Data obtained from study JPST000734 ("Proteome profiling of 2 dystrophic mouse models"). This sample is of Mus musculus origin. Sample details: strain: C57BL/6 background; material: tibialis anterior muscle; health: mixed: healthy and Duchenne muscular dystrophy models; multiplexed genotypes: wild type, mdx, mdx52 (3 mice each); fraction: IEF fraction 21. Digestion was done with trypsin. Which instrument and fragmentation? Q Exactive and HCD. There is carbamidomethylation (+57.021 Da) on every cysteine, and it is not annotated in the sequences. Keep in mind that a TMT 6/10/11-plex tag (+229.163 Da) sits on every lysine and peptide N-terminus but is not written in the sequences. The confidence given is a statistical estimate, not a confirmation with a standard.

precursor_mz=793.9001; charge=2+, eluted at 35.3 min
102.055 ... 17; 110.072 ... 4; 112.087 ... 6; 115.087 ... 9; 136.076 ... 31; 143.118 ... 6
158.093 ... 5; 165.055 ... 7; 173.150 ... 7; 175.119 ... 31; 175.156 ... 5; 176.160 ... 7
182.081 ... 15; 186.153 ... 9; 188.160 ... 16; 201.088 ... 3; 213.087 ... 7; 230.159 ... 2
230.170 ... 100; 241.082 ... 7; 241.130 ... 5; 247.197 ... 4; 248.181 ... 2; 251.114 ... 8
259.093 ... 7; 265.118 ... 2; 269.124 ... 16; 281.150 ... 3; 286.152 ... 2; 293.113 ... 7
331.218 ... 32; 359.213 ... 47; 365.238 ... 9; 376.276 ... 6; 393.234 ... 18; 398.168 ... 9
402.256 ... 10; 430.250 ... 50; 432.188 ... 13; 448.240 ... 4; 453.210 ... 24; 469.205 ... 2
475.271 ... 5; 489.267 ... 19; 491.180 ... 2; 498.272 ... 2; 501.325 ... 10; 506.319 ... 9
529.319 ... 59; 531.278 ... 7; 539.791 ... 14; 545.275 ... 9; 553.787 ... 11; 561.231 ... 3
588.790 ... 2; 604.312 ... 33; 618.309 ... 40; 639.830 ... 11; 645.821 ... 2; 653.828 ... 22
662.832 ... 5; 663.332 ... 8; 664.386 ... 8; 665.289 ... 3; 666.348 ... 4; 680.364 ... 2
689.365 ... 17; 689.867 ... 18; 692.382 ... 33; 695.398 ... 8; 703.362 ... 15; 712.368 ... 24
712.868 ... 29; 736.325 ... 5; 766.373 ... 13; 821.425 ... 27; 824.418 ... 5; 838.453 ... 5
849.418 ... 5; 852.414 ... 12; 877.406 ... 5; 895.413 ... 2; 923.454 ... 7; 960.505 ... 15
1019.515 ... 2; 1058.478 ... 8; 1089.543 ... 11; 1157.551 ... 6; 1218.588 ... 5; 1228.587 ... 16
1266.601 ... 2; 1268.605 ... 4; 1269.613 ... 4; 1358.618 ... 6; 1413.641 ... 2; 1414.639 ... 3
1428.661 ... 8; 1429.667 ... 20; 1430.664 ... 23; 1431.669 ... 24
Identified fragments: 102.055 (imm(E)); 112.087 (imm(R-NH3)); 136.076 (imm(Y)); 182.081 (y1); 201.088 (internal EA); 230.170 (intact tag); 241.082 (internal EE-H2O); 259.093 (internal EE); 265.118 (internal YE-CO); 281.150 (y2); 286.152 (internal ER); 293.113 (internal YE); 331.218 (a1); 359.213 (b1); 402.256 (a2); 430.250 (b2); 489.267 (b6^2); 501.325 (a3); 529.319 (b3); 545.275 (b7-NH3^2); 553.787 (b7^2); 618.309 (b8^2); 653.828 (b9^2); 664.386 (a4); 692.382 (b4); 703.362 (b10^2); 766.373 (y6); 821.425 (b5); 877.406 (y7-H2O); 895.413 (y7); 960.505 (b6-NH3); 1058.478 (y8); 1089.543 (b7-NH3); 1157.551 (y9); 1218.588 (b8-NH3); 1228.587 (y10)
Top hit: EAVYEREEAVY [0.99]
Elemental formula: C68[13C]4H108N15[15N]O24 | Theoretical neutral mass: 1585.7827 Da | Matched intensity: 53% | Bonds covered: 10 of 10 | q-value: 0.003 | From protein: Titin (Ttn, A2ASS6) | Precursor neutral mass: 1585.786 Da | Termini: one end was not made by the enzyme | Residues the ladder does not order: none